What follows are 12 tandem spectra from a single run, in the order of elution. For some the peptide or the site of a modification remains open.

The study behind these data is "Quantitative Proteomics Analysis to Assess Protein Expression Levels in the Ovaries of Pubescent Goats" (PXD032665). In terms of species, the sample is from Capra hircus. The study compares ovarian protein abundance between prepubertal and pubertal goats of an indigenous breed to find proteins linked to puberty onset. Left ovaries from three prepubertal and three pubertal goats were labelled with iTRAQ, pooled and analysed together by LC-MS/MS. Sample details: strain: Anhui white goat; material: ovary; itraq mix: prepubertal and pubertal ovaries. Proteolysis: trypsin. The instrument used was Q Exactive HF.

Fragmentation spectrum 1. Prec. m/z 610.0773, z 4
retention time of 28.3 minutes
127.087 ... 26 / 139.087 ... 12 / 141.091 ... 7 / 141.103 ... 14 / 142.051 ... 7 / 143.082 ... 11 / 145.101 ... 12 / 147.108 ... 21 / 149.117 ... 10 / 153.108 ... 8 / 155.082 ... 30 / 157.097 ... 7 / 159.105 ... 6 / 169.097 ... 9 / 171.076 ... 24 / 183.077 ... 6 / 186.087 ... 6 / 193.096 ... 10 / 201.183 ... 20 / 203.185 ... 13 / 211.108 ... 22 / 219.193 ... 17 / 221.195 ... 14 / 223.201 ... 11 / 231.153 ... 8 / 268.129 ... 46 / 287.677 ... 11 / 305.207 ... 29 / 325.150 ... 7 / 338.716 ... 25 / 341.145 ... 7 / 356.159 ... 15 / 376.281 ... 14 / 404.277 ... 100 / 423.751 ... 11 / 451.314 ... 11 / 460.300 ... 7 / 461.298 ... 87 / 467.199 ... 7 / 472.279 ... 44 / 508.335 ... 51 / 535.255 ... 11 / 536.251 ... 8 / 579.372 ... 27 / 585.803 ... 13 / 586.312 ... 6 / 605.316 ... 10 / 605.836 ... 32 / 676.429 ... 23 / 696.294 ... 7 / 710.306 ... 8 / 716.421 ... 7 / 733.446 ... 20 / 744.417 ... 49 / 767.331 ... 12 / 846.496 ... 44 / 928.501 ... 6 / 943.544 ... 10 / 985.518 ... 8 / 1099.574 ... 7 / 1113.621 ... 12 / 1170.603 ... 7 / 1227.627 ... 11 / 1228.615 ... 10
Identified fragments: int. GP-CO at 127.087; int. PA-CO at 141.103; int. GP[Oxidation]-CO at 143.082; int. GP at 155.082; int. PA at 169.097; int. GP[Oxidation] at 171.076; int. NA at 186.087; int. PP[Oxidation] at 211.108; int. P[Oxidation]GP at 268.129; int. GPP[Oxidation]G at 325.150; y4++ at 338.716; int. GP[Oxidation]P[Oxidation]G at 341.145; a1+ at 376.281; b1+ at 404.277; y6++ at 423.751; y1+ at 451.314; b2+ at 461.298; y7++ at 472.279; y2+ at 508.335; y3+ at 579.372; y10++ at 605.836; y4+ at 676.429; y5-NH3+ at 716.421; y5+ at 733.446; b5+ at 744.417; y6+ at 846.496; b7+ at 928.501; y7+ at 943.544; b8+ at 985.518; b9+ at 1099.574; y9+ at 1113.621; b10+ at 1170.603; b11+ at 1227.627
Best candidate: [iTRAQ8plex]-VGP[Oxidation]P[Oxidation]GPSGNAGPP[Oxidation]GPP[Oxidation]GPAGK[iTRAQ8plex], medium, 75%; else something else, very low, 25%

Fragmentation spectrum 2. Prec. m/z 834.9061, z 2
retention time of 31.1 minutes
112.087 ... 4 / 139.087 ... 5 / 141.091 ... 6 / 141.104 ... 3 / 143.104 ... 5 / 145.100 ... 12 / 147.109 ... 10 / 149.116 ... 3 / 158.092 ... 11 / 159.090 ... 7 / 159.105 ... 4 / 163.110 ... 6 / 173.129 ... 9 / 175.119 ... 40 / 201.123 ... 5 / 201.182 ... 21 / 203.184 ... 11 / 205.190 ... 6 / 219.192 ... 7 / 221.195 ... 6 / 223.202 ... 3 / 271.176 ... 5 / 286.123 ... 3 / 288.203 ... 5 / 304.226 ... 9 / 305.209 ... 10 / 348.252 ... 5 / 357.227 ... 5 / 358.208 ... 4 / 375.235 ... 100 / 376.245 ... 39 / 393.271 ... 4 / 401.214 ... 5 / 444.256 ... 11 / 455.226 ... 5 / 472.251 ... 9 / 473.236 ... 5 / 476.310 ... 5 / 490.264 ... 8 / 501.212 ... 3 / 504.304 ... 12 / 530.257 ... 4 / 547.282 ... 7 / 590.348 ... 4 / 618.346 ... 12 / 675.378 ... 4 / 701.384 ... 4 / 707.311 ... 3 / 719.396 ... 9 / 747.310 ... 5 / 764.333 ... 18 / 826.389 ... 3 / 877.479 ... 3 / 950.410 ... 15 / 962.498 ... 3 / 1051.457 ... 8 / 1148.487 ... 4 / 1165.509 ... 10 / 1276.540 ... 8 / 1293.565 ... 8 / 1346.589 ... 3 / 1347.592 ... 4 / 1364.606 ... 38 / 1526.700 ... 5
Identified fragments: imm. R-NH3 at 112.087; y1-NH3+ at 158.092; imm. W at 159.090; int. SL-CO at 173.129; y1+ at 175.119; int. SL at 201.123; y2-NH3+ at 271.176; y2+ at 288.203; intact tag at 305.209; a1+ at 348.252; y3-H2O+ at 357.227; y3-NH3+ at 358.208; y3+ at 375.235; b1+ at 376.245; y4-H2O+ at 472.251; y4-NH3+ at 473.236; a2+ at 476.310; y4+ at 490.264; b2+ at 504.304; y5-NH3+ at 530.257; y5+ at 547.282; a3+ at 590.348; b3+ at 618.346; b4-H2O+ at 701.384; y6+ at 707.311; b4+ at 719.396; y7-NH3+ at 747.310; y7+ at 764.333; prec-NH3++ at 826.389; y8+ at 950.410; b6+ at 962.498; y9+ at 1051.457; y10-NH3+ at 1148.487; y10+ at 1165.509; y11-NH3+ at 1276.540; y11+ at 1293.565
Best candidate: [iTRAQ8plex]-AQNTWGC[Carbamidomethyl]GN[Deamidated]SLR, high, 99%
Monoisotopic mass: 1667.7993 Da
Order not shown by the fragments: none

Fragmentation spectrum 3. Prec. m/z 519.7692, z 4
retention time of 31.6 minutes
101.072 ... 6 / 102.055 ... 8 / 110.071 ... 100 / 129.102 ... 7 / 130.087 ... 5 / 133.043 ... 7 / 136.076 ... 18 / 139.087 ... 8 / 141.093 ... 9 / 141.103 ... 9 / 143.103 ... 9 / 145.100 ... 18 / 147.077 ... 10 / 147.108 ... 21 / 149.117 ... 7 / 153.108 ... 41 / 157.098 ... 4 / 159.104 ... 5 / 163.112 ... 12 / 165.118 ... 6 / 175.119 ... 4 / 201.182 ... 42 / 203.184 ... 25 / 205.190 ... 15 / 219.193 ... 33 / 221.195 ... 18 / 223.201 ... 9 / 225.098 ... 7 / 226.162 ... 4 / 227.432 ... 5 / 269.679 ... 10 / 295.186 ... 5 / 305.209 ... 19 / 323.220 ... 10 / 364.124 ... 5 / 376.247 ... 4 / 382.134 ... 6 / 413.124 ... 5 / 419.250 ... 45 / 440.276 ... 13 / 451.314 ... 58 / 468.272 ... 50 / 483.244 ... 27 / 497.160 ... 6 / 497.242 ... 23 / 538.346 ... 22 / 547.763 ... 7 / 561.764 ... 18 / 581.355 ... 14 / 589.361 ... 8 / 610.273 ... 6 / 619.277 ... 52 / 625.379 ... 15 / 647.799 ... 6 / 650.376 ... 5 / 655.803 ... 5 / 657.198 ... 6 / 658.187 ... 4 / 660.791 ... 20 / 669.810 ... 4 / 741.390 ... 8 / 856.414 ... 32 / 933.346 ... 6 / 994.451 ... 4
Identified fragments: imm. H at 110.071; imm. C(cam) at 133.043; imm. Y at 136.076; y1++ at 226.162; y2++ at 269.679; int. DHQ[Deamidated] at 382.134; int. C[Carbamidomethyl]DH at 413.124; a1+ at 440.276; y1+ at 451.314; b1+ at 468.272; int. DHQ[Deamidated]D at 497.160; b5++ at 497.242; y2+ at 538.346; b6++ at 561.764; b2+ at 581.355; b7-H2O++ at 610.273; b7++ at 619.277; y3+ at 625.379; b8-H2O++ at 660.791; b8++ at 669.810; b3+ at 741.390; b4+ at 856.414
Best candidate: [iTRAQ8plex]-YIC[Carbamidomethyl]DHQ[Deamidated]DTLSSK[iTRAQ8plex], fairly high, 90%; else [iTRAQ8plex]-YIC[Carbamidomethyl]DHQDTLSSK[iTRAQ8plex] with an M+1 precursor, very low, 10%
The 1 Da shift has two readings: isotope or deamidation.
Monoisotopic mass: 2075.0455 Da
Order not shown by the fragments: none

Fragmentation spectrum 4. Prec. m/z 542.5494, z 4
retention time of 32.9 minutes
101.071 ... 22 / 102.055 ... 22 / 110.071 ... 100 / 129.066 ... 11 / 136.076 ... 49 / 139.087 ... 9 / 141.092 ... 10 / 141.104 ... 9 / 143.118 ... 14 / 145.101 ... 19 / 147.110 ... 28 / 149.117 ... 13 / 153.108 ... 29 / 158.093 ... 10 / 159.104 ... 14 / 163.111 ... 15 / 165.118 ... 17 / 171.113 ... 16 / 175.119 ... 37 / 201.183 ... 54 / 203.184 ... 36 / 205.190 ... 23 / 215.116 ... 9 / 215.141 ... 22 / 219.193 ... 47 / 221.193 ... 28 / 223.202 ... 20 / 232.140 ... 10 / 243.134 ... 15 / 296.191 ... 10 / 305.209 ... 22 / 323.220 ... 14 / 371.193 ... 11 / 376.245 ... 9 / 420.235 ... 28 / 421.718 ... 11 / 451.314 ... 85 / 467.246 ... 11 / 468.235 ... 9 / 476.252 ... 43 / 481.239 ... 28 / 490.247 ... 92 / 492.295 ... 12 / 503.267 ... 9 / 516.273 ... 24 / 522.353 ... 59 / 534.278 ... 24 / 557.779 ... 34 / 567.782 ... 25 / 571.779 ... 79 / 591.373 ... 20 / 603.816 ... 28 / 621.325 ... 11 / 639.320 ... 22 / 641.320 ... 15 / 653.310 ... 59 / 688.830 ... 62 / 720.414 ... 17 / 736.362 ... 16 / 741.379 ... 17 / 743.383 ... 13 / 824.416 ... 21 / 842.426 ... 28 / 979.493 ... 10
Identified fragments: no assignments
Best candidate: unidentified

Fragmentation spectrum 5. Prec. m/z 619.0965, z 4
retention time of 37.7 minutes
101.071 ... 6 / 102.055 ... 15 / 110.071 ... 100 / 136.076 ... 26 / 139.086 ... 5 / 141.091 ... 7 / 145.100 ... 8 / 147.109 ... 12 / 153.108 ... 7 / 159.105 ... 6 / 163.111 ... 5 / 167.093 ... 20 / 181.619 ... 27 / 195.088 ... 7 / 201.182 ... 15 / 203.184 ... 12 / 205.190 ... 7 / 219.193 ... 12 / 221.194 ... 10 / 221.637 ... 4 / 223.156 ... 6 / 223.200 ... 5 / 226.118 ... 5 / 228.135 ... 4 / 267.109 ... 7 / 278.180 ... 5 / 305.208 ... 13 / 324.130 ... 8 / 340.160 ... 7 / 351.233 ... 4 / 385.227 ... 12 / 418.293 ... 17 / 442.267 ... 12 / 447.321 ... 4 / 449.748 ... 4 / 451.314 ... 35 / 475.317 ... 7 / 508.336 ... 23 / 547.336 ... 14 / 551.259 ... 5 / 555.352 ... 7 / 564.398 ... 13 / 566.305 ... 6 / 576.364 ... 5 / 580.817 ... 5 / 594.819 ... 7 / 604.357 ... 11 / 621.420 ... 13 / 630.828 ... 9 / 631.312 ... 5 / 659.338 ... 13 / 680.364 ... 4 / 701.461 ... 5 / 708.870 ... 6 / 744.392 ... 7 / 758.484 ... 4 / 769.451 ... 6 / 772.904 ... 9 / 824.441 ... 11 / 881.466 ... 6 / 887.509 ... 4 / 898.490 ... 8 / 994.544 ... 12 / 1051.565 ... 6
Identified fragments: imm. Q at 101.071; imm. E at 102.055; imm. H at 110.071; imm. Y at 136.076; int. GH-CO at 167.093; int. GH at 195.088; int. VQ at 228.135; int. HE at 267.109; intact tag at 305.208; int. GHE at 324.130; y3++ at 351.233; b1+ at 418.293; y1+ at 451.314; y2+ at 564.398; a2+ at 576.364; b8++ at 594.819; b2+ at 604.357; b9++ at 659.338; y3+ at 701.461; b10++ at 708.870; b11++ at 772.904; b4+ at 824.441; b5+ at 881.466; b6+ at 994.544; b7+ at 1051.565
Best candidate: [iTRAQ8plex]-IE[Carbamidomethyl]YGGLGHEVQVEHIK[iTRAQ8plex], low, 60%; else something else, low, 40%

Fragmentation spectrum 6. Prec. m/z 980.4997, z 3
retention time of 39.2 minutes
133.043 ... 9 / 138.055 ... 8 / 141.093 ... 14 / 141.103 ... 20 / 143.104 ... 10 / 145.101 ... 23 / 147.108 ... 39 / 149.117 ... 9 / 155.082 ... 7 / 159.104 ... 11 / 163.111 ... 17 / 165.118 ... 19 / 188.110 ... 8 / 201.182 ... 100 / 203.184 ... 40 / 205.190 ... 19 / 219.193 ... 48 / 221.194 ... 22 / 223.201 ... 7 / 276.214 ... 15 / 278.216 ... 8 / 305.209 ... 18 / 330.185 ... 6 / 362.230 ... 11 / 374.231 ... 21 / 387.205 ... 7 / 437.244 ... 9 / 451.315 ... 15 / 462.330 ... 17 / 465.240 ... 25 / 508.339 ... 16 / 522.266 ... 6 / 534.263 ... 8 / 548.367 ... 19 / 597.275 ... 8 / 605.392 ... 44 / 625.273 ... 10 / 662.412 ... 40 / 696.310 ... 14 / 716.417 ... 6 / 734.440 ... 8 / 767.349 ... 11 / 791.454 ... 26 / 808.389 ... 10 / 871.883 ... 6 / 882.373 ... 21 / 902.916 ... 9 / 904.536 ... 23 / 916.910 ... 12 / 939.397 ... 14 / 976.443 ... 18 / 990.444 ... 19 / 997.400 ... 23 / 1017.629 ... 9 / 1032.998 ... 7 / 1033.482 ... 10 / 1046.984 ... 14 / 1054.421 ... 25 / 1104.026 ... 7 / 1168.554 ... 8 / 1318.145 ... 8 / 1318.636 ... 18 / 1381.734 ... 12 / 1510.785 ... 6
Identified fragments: imm. C(cam) at 133.043; a1+ at 437.244; y1+ at 451.315; b1+ at 465.240; y2+ at 548.367; a2+ at 597.275; y3+ at 605.392; b2+ at 625.273; b3+ at 696.310; b4+ at 767.349; y4+ at 791.454; b9++ at 808.389; b5+ at 882.373; y5+ at 904.536; b6+ at 997.400; y6+ at 1017.629; y9+ at 1381.734; y10+ at 1510.785
Best candidate: [iTRAQ8plex]-C[Carbamidomethyl]C[Carbamidomethyl]AADDK[iTRAQ8plex]EGC[Carbamidomethyl]FLLE[Carbamidomethyl]GPK[iTRAQ8plex], low, 55%; else [iTRAQ8plex]-C[Carbamidomethyl]C[Carbamidomethyl]AADDK[iTRAQ8plex]E[Carbamidomethyl]GC[Carbamidomethyl]FLLEGPK[iTRAQ8plex], very low, 5%; else something else, low, 40%
The site of the modification is ambiguous.

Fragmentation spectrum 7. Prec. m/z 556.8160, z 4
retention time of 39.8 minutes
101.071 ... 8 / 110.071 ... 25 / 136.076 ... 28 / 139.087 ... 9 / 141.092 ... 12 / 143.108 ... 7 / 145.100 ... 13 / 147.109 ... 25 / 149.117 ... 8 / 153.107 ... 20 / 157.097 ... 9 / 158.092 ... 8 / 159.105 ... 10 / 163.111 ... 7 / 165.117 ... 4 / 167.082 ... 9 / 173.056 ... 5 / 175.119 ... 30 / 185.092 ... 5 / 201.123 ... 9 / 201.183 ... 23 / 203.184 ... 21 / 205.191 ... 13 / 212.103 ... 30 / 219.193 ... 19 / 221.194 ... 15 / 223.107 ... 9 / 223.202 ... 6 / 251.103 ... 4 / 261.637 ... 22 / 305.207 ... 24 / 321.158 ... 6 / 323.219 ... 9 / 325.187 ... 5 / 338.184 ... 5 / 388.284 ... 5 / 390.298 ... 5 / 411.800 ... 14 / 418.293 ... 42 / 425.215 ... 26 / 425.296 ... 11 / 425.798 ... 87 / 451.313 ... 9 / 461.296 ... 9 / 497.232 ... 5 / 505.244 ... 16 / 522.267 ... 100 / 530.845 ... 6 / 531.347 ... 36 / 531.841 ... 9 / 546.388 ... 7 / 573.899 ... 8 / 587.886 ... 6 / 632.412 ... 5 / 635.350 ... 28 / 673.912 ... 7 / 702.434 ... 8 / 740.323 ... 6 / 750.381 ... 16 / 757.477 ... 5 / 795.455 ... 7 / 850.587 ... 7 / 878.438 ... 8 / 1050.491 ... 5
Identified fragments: imm. Y at 136.076; int. PS-CO at 157.097; y1-NH3+ at 158.092; int. PS-H2O at 167.082; int. GN[Deamidated] at 173.056; y1+ at 175.119; int. PS at 185.092; int. PN at 212.103; int. SY-CO at 223.107; int. SY at 251.103; y4++ at 261.637; y2-NH3+ at 321.158; int. PNL at 325.187; y2+ at 338.184; a1+ at 390.298; b1+ at 418.293; y3+ at 425.215; b2++ at 425.798; y9++ at 497.232; y4-NH3+ at 505.244; y4+ at 522.267; b4++ at 531.347; b5++ at 587.886; y5+ at 635.350; b7++ at 673.912; b8++ at 702.434; y6+ at 750.381; b10++ at 795.455; b2+ at 850.587; y8+ at 878.438; y10+ at 1050.491
Best candidate: [iTRAQ8plex]-LK[iTRAQ8plex]PNLGN[Deamidated]GADLPSYR, fairly high, 95%
Monoisotopic mass: 2223.2473 Da
Order not shown by the fragments: P3-N4

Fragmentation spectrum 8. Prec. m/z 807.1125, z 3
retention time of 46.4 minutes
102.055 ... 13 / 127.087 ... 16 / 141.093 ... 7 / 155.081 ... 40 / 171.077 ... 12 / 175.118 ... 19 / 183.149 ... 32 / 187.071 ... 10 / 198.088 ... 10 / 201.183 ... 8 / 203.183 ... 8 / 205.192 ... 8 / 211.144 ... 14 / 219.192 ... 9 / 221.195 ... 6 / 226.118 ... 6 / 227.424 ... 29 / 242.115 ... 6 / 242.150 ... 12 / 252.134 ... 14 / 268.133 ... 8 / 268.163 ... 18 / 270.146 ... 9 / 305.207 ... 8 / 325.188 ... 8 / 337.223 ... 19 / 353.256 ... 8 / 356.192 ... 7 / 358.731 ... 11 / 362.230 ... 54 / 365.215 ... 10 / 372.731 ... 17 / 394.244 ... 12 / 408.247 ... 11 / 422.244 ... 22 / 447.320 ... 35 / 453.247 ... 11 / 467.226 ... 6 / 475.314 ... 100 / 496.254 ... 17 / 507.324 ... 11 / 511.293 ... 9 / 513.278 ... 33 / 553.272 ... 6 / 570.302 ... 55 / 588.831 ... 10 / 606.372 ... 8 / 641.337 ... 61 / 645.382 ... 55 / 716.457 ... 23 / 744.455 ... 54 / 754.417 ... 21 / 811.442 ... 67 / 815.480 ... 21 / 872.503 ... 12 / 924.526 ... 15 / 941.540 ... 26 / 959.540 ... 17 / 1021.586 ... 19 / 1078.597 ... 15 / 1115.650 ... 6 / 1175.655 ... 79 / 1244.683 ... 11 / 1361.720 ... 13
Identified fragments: imm. E at 102.055; int. PG-CO at 127.087; int. PG at 155.081; int. P[Oxidation]G at 171.077; y1+ at 175.118; int. PL-CO at 183.149; int. GE at 187.071; int. PL at 211.144; int. AGP at 226.118; int. P[Oxidation]GA at 242.115; int. GIA at 242.150; int. PGP at 252.134; int. GPL at 268.163; int. P[Oxidation]GV at 270.146; int. GPLG at 325.188; b1+ at 362.230; int. PGPL at 365.215; a2+ at 447.320; b2+ at 475.314; y5-NH3+ at 496.254; y11++ at 511.293; y5+ at 513.278; y6-NH3+ at 553.272; y6+ at 570.302; y7+ at 641.337; b4+ at 645.382; a5+ at 716.457; b5+ at 744.455; y8+ at 754.417; y9+ at 811.442; b6+ at 815.480; b7+ at 872.503; y10+ at 924.526; b8-H2O+ at 941.540; b8+ at 959.540; y11+ at 1021.586; y12+ at 1078.597; b10+ at 1115.650; y13+ at 1175.655; b11+ at 1244.683; y15+ at 1361.720
Best candidate: [iTRAQ8plex]-GLP[Oxidation]GVAGSVGEPGPLGIAGPP[Oxidation]GAR, medium, 70%; else something else, very low, 30%

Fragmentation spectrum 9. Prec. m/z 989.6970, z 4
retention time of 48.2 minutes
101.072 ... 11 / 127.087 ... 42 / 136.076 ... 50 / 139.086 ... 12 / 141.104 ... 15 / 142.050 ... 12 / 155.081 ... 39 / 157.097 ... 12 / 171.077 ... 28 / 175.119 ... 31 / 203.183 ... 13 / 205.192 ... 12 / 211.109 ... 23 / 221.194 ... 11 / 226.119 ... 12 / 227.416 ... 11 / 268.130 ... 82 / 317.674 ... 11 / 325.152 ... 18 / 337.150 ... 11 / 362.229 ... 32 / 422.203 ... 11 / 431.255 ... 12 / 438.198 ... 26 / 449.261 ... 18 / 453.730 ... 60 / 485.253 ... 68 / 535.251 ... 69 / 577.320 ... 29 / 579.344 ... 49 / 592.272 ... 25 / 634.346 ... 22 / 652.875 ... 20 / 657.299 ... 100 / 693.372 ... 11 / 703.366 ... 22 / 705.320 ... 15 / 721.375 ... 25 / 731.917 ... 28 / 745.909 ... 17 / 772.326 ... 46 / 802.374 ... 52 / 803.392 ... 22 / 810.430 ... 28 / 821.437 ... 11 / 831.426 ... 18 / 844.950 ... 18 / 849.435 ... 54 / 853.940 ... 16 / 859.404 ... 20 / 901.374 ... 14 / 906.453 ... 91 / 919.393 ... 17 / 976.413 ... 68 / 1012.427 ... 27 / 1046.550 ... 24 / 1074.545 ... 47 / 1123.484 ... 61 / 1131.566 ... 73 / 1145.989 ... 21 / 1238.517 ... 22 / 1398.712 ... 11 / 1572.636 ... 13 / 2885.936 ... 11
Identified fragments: imm. Q at 101.072; int. GP-CO at 127.087; imm. Y at 136.076; int. GP at 155.081; int. P[Oxidation]G at 171.077; y1+ at 175.119; int. PP[Oxidation] at 211.109; int. GPA at 226.119; int. GPP[Oxidation] at 268.130; int. GPP[Oxidation]G at 325.152; b1+ at 362.229; int. PGP[Oxidation]PG at 422.203; b2-H2O+ at 431.255; int. P[Oxidation]GP[Oxidation]PG at 438.198; b2+ at 449.261; y3+ at 485.253; int. PP[Oxidation]GP[Oxidation]PG at 535.251; b3+ at 577.320; b4+ at 634.346; y5+ at 657.299; b5-H2O+ at 703.366; b5+ at 721.375; y6+ at 772.326; a6+ at 821.437; b6-H2O+ at 831.426; b6+ at 849.435; y7-H2O+ at 901.374; b7+ at 906.453; y7+ at 919.393; y8+ at 976.413; y19++ at 1012.427; a9+ at 1046.550; b9+ at 1074.545; y9+ at 1123.484; b10+ at 1131.566; y22++ at 1145.989; y10+ at 1238.517; y14+ at 1572.636
Best candidate: [iTRAQ8plex]-GSQGSQGPAGPP[Oxidation]GP[Oxidation]PGP[Oxidation]PGPP[Oxidation]GPSGGGYDFGFDGDFYR, very low, 15%; else [iTRAQ8plex]-GSQGSQGPAGP[Oxidation]PGP[Oxidation]PGPP[Oxidation]GPP[Oxidation]GPSGGGYDFGFDGDFYR, very low, 15%; else [iTRAQ8plex]-GSQGSQGPAGP[Oxidation]PGPP[Oxidation]GP[Oxidation]PGPP[Oxidation]GPSGGGYDFGFDGDFYR, very low, 15%; else [iTRAQ8plex]-GSQGSQGPAGP[Oxidation]P[Oxidation]GPPGP[Oxidation]PGPP[Oxidation]GPSGGGYDFGFDGDFYR, very low, 5%; else something else, low, 50%
The site of the modification is ambiguous.

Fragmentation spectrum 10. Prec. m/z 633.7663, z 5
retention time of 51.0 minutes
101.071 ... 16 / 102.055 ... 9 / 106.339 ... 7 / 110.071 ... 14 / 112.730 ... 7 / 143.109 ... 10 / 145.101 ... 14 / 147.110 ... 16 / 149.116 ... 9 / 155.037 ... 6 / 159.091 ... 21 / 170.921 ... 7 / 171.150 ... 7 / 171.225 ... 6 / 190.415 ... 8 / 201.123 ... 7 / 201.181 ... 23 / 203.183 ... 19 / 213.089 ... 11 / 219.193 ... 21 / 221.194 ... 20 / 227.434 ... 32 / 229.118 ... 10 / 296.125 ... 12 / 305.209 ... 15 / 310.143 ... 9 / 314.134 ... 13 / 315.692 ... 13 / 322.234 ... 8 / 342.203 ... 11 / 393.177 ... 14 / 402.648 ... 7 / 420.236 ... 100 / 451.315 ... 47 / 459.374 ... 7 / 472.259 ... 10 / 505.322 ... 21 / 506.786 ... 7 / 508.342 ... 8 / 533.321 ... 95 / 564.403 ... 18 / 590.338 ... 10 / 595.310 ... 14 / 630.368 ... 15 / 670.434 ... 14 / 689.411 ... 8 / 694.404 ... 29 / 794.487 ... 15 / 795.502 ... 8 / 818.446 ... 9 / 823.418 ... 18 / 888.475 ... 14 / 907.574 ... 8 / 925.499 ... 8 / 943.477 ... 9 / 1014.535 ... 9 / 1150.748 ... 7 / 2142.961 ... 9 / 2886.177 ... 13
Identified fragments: imm. Q at 101.071; imm. E at 102.055; int. PDT-H2O at 296.125; intact tag at 305.209; int. PDT at 314.134; int. LLD at 342.203; b1+ at 420.236; y1+ at 451.315; a2+ at 505.322; b2+ at 533.321; y2+ at 564.403; b3+ at 630.368; y6++ at 670.434; y4+ at 794.487; y5+ at 907.574; b6-H2O+ at 925.499; b7+ at 1014.535
Best candidate: [iTRAQ8plex]-DLPPDTALLDLQNN[Deamidated]K[iTRAQ8plex]ITEIK[iTRAQ8plex], low, 55%; else [iTRAQ8plex]-DLPPDTALLDLQN[Deamidated]NK[iTRAQ8plex]ITEIK[iTRAQ8plex], very low, 20%; else [iTRAQ8plex]-DLPPDTALLDLQ[Deamidated]NNK[iTRAQ8plex]ITEIK[iTRAQ8plex], very low, 5%; else [iTRAQ8plex]-DLPPDTALLDLQNNK[iTRAQ8plex]ITEIK[iTRAQ8plex] with an M+1 precursor, very low, 5%
The 1 Da shift has two readings: isotope or deamidation.

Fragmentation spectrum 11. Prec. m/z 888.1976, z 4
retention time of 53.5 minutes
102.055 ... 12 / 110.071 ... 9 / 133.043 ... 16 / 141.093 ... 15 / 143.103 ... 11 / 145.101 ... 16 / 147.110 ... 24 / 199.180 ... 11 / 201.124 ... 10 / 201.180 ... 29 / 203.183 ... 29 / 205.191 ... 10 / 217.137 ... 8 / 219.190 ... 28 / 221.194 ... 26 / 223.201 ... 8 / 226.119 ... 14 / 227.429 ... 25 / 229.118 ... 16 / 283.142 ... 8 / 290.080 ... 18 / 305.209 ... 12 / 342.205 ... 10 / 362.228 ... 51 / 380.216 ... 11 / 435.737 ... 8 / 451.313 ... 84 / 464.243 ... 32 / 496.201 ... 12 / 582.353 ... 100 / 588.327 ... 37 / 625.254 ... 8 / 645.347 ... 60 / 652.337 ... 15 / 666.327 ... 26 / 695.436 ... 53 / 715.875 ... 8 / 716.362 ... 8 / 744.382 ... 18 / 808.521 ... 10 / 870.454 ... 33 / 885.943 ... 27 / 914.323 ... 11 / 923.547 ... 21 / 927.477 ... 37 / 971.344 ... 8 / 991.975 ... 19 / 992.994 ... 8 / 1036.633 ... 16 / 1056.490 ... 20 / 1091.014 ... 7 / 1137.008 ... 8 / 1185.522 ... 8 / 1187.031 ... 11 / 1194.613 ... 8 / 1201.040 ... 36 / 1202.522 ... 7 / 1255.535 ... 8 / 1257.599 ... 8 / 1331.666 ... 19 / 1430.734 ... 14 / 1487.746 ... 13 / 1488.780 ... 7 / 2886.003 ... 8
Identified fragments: imm. E at 102.055; imm. H at 110.071; imm. C(cam) at 133.043; int. LD-CO at 201.124; int. PQ at 226.119; int. LD at 229.118; int. EC[Carbamidomethyl] at 290.080; intact tag at 305.209; b1+ at 362.228; y1+ at 451.313; int. P[Oxidation]P[Oxidation]GPD at 496.201; y2+ at 582.353; b3+ at 588.327; b4+ at 645.347; b11++ at 666.327; y3+ at 695.436; b12++ at 715.875; b13++ at 744.382; y4+ at 808.521; b6+ at 870.454; b16++ at 885.943; y5+ at 923.547; b7+ at 927.477; b18++ at 991.975; y6+ at 1036.633; b19++ at 1056.490; b10+ at 1194.613; b21++ at 1201.040; b22++ at 1257.599; b11+ at 1331.666; b12+ at 1430.734; b13+ at 1487.746
Best candidate: [iTRAQ8plex]-GPEGPQGPP[Oxidation]GHVGP[Oxidation]P[Oxidation]GPDEC[Carbamidomethyl]EILDIIMK[iTRAQ8plex], low, 60%; else [iTRAQ8plex]-GPEGPQGPP[Oxidation]GHVGPP[Oxidation]GP[Oxidation]DEC[Carbamidomethyl]EILDIIMK[iTRAQ8plex], very low, 10%; else something else, very low, 30%
The site of the modification is ambiguous.

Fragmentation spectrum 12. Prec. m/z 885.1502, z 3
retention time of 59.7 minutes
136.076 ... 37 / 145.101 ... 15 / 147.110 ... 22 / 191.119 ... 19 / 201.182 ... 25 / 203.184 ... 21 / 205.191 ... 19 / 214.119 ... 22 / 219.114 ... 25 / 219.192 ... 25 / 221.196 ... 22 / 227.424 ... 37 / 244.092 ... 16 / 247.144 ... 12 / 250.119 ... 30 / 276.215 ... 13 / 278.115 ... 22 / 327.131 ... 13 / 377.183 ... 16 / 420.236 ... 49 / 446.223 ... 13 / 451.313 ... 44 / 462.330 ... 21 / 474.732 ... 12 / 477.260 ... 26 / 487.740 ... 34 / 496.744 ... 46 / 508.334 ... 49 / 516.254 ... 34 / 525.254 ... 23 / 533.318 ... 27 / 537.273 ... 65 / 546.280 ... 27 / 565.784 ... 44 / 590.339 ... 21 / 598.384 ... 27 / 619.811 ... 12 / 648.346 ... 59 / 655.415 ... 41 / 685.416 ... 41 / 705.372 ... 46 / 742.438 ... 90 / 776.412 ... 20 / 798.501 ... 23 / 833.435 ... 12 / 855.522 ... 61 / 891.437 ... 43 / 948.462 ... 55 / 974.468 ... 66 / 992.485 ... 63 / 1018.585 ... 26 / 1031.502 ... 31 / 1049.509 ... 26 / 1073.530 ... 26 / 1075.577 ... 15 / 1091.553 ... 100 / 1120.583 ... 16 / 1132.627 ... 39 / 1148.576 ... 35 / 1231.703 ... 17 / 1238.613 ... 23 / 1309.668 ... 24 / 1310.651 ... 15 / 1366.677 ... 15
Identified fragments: no assignments
Best candidate: no reliable match